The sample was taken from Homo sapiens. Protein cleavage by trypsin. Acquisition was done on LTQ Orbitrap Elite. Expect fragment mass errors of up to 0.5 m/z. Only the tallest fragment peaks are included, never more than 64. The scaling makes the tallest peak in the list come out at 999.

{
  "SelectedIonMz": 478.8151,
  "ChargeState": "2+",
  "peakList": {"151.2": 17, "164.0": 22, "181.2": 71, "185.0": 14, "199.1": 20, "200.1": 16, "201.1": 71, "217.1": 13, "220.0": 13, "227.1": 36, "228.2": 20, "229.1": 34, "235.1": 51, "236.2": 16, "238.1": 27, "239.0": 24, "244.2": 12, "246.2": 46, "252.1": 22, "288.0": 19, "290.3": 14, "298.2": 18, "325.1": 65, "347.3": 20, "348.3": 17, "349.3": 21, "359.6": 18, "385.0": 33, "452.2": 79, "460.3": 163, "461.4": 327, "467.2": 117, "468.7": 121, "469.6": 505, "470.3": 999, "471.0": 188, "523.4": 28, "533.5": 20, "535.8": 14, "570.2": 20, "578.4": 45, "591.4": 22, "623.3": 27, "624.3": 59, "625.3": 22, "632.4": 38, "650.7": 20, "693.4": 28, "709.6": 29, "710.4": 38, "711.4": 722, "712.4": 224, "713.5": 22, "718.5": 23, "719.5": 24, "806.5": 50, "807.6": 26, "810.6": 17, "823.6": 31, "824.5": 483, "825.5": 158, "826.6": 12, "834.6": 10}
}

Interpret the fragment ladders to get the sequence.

The precursor sits at m/z 478.8151 with charge 2+, so the neutral mass is 955.616 Da.

From the C-terminus, the y series, with water plus one proton (19.018) as its origin:
y ion 238.1: +219.1 = an unassigned stretch
y ion 325.1: +87.0 = S
y ion 523.4: +198.3 = a mass that would fit P + T, or V + V
y ion 624.3: +100.9 = T
y ion 711.4: +87.1 = S
y ion 824.5: +113.1 = L/I
Step from the last y ion to MH+: 132.1 = an unassigned stretch

The b ions, taken from the N-terminus, build up from a proton (1.007):
b2 246.2: +245.2 = a mass that would fit M + N
b ion 632.4: +386.2 = an unassigned stretch
b ion 719.5: +87.1 = S
The last b ion falls 219.1 short of MH+ minus water, which corresponds to an unassigned stretch

From these steps alone: {132.1}LST{198.3}S{219.1}. L is written for L/I.

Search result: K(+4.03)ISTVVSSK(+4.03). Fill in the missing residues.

The gap of 132.1 is K(+4.03), calculated 132.120.
The gap of 198.3 is VV, calculated 198.137.
The gap of 219.1 is SK(+4.03), calculated 219.152.
Whole peptide: calculated 955.615 Da, measured 955.616.

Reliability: firm
Peak identities: b2-17 (229.1) | y2 (238.1) | b2 (246.2) | y3 (325.1) | precursor-18^2 (469.6) | y5 (523.4) | y6 (624.3) | y6 13C (625.3) | b6 (632.4) | y7-18 (693.4) | y7 (711.4) | y7 13C (712.4) | b7 (719.5) | y8 (824.5) | y8 13C (825.5)